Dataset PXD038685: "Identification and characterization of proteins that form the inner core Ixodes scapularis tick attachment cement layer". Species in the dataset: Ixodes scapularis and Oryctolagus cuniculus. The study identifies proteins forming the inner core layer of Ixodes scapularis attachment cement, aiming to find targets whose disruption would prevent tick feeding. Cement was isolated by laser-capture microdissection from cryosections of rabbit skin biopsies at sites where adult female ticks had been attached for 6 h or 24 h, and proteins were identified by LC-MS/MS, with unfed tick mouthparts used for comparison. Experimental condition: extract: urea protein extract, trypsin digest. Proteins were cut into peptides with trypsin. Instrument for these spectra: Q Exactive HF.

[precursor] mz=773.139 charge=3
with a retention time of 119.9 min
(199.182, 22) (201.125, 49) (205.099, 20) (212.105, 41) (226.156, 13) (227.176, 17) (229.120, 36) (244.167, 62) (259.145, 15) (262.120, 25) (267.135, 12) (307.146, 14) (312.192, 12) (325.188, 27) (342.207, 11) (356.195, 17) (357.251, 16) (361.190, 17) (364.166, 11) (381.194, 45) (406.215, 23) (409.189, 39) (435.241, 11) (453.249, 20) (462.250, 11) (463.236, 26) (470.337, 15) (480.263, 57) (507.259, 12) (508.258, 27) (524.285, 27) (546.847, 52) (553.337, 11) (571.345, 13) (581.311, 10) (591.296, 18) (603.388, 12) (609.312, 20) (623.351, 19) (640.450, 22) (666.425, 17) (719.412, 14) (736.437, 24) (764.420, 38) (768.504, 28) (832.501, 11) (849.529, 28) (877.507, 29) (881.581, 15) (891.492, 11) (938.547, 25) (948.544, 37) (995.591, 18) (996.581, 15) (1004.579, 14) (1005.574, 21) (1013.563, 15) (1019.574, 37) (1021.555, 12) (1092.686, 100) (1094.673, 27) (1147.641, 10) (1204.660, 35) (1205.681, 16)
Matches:
1) LLSGVTISQGGVLPNIQAVLLPK, 99%
Monoisotopic mass: 2316.3781 Da
Explained intensity: 37%
Bonds covered: 11 of 22
From protein: Histone H2A (8029157, B7PHT2)
Position in protein: 96-118
Protein's organism: Ixodes scapularis
Observed mass: 2316.395 Da
Order taken from the database: S3-T6, I7-G11, P14-N15, A18-V19, P22-K23
Interpreted peaks: a2 199.182, y2-H2O 226.156, b2 227.176, y2 244.167, int. LPN 325.188, int. NIQ 356.195, y3 357.251, int. PNIQ 453.249, y4 470.337, int. PNIQA 524.285, y10++ 546.847, b6-H2O 553.337, b6 571.345, y11++ 603.388, int. PNIQAV 623.351, y6 640.450, b7-H2O 666.425, y7 768.504, y8 881.581, b10-H2O 938.547, b11 1013.563, y10 1092.686